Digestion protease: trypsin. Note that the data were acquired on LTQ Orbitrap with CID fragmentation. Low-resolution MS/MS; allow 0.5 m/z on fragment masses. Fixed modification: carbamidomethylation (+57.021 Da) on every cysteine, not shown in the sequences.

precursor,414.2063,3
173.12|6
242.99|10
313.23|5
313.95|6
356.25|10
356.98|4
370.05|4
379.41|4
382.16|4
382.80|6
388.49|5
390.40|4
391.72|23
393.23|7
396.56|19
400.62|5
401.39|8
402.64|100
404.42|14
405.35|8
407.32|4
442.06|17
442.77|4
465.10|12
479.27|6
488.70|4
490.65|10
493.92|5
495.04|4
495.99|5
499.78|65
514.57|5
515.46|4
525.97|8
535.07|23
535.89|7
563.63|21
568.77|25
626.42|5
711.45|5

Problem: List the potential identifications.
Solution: NGADTATNAHLR - 0.99

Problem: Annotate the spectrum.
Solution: [(711.45, "y(6)"), (356.25, "y(6)²⁺"), (391.72, "y(7)²⁺"), (499.78, "y(9)²⁺"), (535.07, "y(10)²⁺"), (563.63, "y(11)²⁺"), (242.99, "b(3)"), (479.27, "y(4)-NH3"), (490.65, "y(9)-H2O²⁺"), (442.06, "y(8)²⁺ or b(5)-NH3")]